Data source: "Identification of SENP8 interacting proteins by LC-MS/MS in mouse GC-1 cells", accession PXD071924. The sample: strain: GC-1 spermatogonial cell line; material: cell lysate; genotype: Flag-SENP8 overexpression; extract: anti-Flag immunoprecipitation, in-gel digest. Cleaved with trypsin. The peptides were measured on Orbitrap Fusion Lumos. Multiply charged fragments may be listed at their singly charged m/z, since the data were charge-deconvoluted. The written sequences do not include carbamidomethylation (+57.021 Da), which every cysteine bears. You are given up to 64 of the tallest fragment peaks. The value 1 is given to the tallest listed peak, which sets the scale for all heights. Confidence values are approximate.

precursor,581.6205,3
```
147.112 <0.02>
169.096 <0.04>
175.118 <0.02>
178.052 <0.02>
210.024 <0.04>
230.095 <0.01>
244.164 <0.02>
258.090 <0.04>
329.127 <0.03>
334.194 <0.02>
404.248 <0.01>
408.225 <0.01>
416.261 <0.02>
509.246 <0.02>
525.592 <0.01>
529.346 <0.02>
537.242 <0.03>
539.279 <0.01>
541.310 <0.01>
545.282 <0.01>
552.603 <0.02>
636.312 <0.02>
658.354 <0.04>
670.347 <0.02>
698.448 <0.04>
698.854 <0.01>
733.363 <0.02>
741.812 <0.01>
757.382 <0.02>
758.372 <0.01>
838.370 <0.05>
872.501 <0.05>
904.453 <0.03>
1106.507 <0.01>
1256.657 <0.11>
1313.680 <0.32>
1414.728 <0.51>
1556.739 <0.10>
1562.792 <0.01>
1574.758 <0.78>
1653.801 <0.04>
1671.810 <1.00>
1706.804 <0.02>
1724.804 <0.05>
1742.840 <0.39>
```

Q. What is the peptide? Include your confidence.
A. APCTGPSREEELAAVR (confidence 99%)

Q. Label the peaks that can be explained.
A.
| m/z | ion |
|---|---|
| 175.118 | y1 |
| 416.261 | y4 |
| 529.346 | y5 |
| 1256.657 | y11 |
| 1313.680 | y12 |
| 1414.728 | y13 |
| 1574.758 | y14 |
| 525.592 | y14^3 |
| 1671.810 | y15 |
| 169.096 | b2 |
| 329.127 | b3 |
| 1556.739 | y14-H2O |
| 1653.801 | y15-H2O |
| 1742.840 | precursor |
| 230.095 | internal PC-CO |
| 258.090 | internal PC |